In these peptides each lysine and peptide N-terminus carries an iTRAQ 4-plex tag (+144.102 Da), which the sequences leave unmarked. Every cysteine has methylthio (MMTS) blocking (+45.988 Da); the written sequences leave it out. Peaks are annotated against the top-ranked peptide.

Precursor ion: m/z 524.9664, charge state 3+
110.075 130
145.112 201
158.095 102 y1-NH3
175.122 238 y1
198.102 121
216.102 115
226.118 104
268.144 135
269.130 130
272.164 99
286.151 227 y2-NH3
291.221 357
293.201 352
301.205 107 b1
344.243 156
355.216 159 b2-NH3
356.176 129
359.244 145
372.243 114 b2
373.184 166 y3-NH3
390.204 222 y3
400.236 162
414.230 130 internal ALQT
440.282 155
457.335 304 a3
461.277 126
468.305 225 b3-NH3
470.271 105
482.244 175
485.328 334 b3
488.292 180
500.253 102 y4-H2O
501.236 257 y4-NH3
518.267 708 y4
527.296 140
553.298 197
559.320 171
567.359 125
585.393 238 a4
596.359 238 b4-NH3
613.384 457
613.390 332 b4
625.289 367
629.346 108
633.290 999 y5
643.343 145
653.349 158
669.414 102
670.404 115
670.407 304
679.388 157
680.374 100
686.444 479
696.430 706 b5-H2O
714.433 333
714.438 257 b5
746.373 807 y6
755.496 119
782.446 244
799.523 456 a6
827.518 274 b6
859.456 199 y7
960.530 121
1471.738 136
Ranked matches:
* RALQTLIDQSQR - 0.99
Cleavages seen: 10 of 11
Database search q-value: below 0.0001
Protein match: Argininosuccinate synthase (argG, A0A2W1KJF1)
Position in protein: 323-334
Residues the ladder does not order: S10-Q11

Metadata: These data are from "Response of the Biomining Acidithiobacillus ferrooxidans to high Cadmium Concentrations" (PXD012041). Organism(s): Acidithiobacillus ferrooxidans ATCC 53993. Protease: trypsin. The instrument in this experiment was TripleTOF 5600.